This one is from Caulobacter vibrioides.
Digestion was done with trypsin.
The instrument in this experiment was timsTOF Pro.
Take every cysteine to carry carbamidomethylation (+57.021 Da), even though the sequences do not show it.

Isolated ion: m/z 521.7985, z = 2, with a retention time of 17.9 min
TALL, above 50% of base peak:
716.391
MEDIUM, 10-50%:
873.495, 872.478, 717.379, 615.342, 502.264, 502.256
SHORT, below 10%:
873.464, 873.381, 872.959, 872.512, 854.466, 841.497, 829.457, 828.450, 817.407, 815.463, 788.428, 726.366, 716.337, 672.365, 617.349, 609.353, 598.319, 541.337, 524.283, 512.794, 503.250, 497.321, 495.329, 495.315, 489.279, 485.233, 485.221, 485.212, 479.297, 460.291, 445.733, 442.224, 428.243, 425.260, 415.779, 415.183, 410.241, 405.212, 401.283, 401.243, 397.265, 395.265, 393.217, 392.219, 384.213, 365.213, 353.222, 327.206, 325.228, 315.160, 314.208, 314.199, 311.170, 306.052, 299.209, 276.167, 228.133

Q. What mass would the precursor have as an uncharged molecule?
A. In daltons, 1041.582, from (m/z − 1.00728) × 2.

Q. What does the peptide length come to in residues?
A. The peptide is 10 residues long.

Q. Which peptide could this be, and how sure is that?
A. GLGVTIPETR, probability 99%

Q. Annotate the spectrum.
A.
m/z 716.391: y(6)
m/z 502.264: y(4)
m/z 872.478: y(8)
m/z 615.342: y(5)
m/z 512.794: p-H2O++
m/z 299.209: a(4)
m/z 815.463: y(7)
m/z 854.466: y(8)-H2O
m/z 276.167: y(2)
m/z 541.337: b(6)
m/z 428.243: b(5)
m/z 485.233: y(4)-NH3
m/z 410.241: b(5)-H2O
m/z 405.212: y(3)
m/z 598.319: y(5)-NH3
m/z 314.208: internal VTI
m/z 228.133: b(3)
m/z 327.206: b(4)

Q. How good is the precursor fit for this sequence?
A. The error is +0.6 ppm relative to the theoretical m/z of 521.7982.

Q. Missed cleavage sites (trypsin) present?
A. The peptide contains none.